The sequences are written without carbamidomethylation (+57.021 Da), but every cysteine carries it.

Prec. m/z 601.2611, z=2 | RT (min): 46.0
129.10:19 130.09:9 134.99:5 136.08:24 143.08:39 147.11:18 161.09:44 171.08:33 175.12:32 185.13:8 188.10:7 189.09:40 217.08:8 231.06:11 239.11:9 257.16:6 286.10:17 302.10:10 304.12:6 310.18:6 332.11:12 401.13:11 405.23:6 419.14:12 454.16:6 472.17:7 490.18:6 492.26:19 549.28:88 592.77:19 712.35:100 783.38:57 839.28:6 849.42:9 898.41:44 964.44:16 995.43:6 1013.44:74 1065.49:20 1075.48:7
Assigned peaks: 136.08 = Imm-Y, 161.09 = a2, 171.08 = b2-H2O, 175.12 = y1, 189.09 = b2, 217.08 = int. TD, 231.06 = int. DD, 257.16 = y2-NH3, 286.10 = b3-H2O, 302.10 = int. DDA, 304.12 = b3, 332.11 = int. TDD, 401.13 = b4-H2O, 405.23 = y3, 419.14 = b4, 472.17 = b5-H2O, 490.18 = b5, 492.26 = y4, 549.28 = y5, 712.35 = y6, 783.38 = y7, 898.41 = y8, 995.43 = y9-H2O, 1013.44 = y9
Leading candidate: STDDAYGSMVR
Assignment confidence: confident, 99%
Calculated mass: 1200.5081 Da
Precursor mass error: -0.4 ppm
Explained intensity: 77%
Bond coverage: 8 of 10
Precursor neutral mass: 1200.508 Da

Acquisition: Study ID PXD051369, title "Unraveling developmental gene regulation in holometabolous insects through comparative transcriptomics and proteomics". The biological material was derived from Bombyx mori. Sample details: material: whole animal; time: pupa, day 3 post-pupation; stage: pupa. Protease used: trypsin. Setup: Orbitrap Exploris 480, HCD.